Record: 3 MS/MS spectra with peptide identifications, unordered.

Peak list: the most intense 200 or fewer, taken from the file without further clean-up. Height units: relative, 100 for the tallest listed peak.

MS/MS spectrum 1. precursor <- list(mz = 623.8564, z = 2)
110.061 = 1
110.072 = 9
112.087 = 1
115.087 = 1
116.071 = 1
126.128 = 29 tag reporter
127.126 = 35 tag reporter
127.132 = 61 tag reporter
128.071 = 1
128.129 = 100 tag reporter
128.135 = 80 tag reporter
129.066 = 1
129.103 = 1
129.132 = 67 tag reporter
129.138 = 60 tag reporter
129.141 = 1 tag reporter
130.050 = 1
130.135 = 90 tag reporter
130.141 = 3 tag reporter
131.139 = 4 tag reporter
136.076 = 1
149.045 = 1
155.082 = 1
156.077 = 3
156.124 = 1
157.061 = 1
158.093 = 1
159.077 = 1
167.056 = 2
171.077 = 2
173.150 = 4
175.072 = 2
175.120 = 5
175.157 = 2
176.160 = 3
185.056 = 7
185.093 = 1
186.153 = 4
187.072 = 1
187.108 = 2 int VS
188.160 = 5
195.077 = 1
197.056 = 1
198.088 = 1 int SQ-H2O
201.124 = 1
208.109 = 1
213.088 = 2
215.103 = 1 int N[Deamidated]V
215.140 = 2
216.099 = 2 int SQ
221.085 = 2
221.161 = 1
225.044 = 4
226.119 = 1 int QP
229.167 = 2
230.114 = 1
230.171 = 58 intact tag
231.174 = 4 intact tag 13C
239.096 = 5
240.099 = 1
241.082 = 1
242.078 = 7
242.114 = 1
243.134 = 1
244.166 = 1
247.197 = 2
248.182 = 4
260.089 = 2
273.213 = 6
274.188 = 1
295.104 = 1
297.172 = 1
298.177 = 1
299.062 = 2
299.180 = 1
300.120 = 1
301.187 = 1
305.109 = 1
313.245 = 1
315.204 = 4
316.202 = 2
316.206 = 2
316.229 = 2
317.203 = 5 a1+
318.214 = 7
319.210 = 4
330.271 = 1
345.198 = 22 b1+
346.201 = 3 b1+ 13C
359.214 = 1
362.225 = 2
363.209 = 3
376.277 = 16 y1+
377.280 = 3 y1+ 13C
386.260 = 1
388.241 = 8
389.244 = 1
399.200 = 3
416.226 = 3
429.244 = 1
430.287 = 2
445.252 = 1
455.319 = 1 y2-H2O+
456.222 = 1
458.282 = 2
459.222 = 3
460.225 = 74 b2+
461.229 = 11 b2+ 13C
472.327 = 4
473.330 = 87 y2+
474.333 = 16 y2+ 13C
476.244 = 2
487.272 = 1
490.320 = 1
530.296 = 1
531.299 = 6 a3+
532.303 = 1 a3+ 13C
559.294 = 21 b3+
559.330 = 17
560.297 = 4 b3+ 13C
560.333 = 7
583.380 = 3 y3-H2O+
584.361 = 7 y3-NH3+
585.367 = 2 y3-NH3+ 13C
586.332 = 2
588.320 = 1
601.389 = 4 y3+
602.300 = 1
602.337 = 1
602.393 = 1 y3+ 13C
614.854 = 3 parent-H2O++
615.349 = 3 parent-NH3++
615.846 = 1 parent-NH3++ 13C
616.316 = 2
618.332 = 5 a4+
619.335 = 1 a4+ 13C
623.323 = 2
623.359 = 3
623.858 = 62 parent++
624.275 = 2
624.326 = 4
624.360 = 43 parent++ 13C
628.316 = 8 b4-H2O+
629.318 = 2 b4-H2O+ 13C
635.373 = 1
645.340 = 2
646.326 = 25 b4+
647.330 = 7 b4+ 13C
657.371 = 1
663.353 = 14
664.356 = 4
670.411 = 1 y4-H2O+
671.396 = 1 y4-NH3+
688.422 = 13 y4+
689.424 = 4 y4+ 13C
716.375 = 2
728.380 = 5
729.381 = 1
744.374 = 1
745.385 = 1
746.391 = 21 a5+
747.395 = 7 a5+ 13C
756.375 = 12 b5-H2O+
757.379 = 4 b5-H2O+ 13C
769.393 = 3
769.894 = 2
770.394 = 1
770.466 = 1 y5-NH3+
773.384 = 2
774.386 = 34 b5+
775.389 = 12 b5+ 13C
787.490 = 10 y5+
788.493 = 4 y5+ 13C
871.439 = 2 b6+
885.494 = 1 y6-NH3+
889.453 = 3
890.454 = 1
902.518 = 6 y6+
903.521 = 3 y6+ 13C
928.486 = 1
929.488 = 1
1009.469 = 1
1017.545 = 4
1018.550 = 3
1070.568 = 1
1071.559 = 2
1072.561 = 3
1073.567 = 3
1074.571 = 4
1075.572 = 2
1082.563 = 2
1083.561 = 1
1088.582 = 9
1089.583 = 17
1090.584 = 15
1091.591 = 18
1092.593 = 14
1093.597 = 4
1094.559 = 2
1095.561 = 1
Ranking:
1. [TMT6plex]-DN[Deamidated]VSQPK[TMT6plex]	99%

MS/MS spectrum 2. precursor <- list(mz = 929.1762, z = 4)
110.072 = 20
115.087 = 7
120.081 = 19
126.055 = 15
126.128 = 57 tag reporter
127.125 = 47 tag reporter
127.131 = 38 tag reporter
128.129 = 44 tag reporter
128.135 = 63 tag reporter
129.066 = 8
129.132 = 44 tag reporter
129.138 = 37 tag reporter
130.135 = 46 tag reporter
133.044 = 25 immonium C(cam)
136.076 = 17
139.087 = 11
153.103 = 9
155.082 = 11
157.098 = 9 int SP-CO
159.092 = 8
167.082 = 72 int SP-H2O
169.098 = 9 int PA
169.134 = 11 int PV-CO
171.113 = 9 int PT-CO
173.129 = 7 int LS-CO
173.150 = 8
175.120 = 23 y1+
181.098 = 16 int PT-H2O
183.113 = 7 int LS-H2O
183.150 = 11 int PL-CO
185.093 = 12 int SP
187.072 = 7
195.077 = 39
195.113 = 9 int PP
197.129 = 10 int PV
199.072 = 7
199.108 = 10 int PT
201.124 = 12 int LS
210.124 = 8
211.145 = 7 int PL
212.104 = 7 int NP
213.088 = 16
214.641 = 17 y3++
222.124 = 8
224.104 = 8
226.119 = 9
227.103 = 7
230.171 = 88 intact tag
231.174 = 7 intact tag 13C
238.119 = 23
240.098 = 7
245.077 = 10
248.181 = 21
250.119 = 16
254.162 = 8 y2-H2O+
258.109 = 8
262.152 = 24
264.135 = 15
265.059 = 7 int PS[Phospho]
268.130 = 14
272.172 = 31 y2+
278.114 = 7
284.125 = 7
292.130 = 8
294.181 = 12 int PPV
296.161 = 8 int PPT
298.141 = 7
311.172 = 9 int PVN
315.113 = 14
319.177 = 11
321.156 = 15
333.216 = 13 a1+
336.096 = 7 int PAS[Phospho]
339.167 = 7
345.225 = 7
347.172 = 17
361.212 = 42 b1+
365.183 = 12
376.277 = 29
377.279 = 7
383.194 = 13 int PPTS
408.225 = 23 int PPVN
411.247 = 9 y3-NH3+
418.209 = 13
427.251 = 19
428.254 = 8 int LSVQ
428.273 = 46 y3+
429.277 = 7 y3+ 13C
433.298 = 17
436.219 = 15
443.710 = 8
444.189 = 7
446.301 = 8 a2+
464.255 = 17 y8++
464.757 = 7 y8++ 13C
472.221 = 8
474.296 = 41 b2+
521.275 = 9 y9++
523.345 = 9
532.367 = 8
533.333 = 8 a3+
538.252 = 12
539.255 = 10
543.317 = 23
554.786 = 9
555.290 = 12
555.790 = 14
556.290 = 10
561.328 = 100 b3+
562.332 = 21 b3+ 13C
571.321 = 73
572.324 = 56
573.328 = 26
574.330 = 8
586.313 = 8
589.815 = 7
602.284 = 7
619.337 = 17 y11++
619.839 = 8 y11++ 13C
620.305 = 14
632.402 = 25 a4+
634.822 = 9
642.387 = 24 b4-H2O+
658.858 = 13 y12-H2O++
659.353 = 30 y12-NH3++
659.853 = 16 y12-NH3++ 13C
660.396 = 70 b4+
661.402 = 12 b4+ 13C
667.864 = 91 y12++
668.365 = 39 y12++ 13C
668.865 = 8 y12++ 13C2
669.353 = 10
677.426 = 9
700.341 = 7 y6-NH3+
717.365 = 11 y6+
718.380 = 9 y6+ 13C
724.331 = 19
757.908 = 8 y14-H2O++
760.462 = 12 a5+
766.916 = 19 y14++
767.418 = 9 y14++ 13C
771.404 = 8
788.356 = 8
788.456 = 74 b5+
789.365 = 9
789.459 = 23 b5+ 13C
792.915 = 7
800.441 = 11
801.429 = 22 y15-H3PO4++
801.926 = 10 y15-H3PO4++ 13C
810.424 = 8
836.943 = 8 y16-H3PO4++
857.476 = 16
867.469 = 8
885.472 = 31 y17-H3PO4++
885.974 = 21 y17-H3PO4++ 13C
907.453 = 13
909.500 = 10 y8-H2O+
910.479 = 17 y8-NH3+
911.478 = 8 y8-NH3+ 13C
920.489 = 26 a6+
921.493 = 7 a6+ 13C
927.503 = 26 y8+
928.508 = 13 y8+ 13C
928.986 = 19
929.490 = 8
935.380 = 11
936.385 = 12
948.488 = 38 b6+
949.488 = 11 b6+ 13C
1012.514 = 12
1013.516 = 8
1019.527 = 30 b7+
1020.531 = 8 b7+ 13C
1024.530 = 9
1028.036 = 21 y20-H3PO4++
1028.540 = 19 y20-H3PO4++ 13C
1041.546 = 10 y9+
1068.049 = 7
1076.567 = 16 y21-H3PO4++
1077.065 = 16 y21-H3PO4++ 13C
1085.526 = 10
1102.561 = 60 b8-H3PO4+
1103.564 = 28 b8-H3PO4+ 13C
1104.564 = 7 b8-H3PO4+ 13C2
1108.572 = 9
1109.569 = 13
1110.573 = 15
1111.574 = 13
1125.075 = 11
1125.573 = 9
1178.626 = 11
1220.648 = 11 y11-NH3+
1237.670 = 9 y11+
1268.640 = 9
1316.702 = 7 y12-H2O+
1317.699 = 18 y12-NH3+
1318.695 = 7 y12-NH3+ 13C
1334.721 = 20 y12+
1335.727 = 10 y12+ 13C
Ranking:
1. [TMT6plex]-MLSVQC[Carbamidomethyl]AT[Phospho]PS[Phospho]PPTSPAS[Phospho]PTPPVNPLSSDRPR	85%
2. [TMT6plex]-MLSVQC[Carbamidomethyl]AT[Phospho]PSPPTS[Phospho]PAS[Phospho]PTPPVNPLSSDRPR	5%

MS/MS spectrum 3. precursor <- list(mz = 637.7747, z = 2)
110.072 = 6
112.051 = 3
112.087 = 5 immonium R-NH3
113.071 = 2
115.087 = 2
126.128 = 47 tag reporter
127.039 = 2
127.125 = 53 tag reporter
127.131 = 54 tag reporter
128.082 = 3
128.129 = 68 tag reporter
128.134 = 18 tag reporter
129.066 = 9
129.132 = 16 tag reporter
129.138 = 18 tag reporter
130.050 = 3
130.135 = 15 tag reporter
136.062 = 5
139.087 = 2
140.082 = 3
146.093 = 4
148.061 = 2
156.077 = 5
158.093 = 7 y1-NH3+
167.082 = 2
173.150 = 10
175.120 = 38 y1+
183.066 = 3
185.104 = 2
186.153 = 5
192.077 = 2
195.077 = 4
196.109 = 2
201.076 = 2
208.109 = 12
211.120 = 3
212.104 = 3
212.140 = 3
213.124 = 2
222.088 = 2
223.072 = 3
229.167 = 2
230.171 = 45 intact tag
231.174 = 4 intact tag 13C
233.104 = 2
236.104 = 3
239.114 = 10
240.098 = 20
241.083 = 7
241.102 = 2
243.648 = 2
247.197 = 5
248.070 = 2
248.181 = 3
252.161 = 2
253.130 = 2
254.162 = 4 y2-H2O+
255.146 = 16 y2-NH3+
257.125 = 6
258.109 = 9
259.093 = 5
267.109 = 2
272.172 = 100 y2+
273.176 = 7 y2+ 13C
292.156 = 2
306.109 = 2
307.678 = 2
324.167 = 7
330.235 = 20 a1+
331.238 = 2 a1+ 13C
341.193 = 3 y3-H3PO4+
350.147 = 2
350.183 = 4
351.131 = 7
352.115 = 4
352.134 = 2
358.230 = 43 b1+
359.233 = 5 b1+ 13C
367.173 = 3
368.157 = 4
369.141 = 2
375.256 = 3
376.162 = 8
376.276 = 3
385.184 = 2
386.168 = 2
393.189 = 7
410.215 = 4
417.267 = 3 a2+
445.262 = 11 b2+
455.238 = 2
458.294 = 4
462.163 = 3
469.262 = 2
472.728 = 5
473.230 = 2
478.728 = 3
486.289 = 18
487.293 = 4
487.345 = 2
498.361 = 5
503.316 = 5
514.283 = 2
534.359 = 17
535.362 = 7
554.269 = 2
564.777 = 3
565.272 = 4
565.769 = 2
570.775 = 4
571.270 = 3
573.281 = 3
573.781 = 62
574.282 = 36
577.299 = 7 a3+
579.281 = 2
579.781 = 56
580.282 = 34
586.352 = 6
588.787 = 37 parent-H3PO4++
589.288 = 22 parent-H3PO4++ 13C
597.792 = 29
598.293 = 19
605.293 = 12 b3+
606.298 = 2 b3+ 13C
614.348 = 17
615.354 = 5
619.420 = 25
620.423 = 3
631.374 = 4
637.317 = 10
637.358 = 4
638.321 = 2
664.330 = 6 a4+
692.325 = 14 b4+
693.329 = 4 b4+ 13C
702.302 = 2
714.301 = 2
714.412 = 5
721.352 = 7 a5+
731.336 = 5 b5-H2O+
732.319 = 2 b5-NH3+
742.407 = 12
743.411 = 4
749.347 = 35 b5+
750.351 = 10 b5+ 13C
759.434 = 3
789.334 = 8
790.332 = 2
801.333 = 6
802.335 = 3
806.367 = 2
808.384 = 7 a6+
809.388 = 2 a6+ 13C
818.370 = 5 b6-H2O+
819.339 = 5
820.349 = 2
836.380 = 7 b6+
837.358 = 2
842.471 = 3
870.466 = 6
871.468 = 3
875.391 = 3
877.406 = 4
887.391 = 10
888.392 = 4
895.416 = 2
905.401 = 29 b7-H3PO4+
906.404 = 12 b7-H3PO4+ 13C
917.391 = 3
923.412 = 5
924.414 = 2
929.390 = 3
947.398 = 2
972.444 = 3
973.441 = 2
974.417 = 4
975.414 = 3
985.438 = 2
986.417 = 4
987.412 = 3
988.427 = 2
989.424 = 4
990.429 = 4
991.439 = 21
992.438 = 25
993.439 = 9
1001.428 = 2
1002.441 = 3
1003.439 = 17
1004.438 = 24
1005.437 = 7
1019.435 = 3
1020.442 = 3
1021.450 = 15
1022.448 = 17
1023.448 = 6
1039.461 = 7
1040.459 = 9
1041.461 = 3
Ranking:
1. [TMT6plex]-QSC[Carbamidomethyl]SGSS[Phospho]PR	98%

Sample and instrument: This one is from Mus musculus.